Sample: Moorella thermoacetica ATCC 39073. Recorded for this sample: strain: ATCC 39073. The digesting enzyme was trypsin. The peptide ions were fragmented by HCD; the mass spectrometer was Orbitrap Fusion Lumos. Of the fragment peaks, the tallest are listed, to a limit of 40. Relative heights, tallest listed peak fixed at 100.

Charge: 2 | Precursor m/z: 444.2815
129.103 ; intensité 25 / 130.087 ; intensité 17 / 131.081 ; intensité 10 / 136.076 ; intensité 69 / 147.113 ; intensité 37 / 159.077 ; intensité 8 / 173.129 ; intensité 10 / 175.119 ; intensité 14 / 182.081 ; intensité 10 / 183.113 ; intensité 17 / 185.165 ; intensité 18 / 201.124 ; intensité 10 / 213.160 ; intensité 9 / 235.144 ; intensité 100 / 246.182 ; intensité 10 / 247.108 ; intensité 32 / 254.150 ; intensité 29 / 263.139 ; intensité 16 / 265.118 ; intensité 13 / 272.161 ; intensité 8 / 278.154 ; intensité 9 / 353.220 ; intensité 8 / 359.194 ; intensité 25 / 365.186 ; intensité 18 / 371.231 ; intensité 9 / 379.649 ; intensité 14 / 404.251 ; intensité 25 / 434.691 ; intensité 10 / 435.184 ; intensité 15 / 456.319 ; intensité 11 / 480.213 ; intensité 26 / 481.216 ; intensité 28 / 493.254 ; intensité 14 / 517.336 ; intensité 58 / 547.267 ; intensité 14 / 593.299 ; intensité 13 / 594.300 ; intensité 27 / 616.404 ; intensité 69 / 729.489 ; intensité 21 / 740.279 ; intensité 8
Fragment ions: y1 147.11, y2 246.18, y4 404.25, y5 517.34, y6 616.40, y7 729.49, b2 159.08, b3 272.16, b4 371.23, y1-H2O 129.10, y1-NH3 130.09, b3-H2O 254.15, b4-H2O 353.22, a2 131.08
Peptide: GTIVIGTVK 99%
Theoretical neutral mass: 886.5488 Da | Explained intensity: 38% | Cleavages seen: 6 of 8 | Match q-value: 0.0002